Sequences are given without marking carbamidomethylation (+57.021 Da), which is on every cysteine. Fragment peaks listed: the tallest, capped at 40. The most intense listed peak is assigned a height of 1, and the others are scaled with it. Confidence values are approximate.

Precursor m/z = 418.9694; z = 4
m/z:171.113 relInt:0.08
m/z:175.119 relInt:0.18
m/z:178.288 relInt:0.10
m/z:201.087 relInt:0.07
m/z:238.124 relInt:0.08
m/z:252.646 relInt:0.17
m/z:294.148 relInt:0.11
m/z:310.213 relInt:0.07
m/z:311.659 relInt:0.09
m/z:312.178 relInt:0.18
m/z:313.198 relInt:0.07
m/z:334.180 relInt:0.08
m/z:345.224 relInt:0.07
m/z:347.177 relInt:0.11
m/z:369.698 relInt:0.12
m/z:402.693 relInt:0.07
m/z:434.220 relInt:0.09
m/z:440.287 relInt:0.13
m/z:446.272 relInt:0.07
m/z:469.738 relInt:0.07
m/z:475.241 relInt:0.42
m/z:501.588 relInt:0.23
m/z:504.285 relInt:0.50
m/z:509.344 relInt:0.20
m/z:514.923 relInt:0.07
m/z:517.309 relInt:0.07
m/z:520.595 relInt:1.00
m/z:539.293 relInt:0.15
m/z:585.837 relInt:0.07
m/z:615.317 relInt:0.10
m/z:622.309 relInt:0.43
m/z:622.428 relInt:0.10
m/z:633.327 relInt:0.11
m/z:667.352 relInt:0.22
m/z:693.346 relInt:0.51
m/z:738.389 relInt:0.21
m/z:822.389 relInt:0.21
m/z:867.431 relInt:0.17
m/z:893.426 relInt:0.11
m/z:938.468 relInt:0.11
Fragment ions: {"y1 +R": 175.119, "y2 +H": 312.178, "y3 +Y": 475.241, "y3^2+": 238.124, "y4 +F": 622.309, "y4^2+": 311.659, "y5 +A": 693.346, "y5^2+": 347.177, "y6 +E": 822.389, "y7 +A": 893.426, "y12^3+": 501.588, "y13^3+ +G": 520.595, "b2 +LG": 171.113, "y6-18^2+": 402.693, "internal AE": 201.087, "internal GVR": 313.198}
Top candidate: LGVRPEQAEAFYHR (confidence 0.99)
Mods: none | Chemical formula: C75H113N23O21 | Theoretical neutral mass: 1671.8481 Da | Error: +0.2 ppm | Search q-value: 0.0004 | Taxon: Escherichia coli | Measured neutral mass: 1671.848 Da | Residues the ladder does not order: V3-Q7

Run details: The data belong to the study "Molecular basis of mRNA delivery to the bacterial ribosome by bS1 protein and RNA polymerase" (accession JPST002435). The sample was obtained from Escherichia coli. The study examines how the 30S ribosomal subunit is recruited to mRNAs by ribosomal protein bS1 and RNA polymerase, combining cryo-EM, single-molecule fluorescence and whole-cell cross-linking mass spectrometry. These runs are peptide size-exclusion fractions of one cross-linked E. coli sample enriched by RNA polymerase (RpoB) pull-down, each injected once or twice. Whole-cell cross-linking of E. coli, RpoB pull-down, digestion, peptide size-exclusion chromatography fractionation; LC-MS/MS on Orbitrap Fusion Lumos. Experimental condition: fraction: peptide SEC fraction 11. Proteolysis: trypsin. The peptides were measured on Orbitrap Fusion Lumos.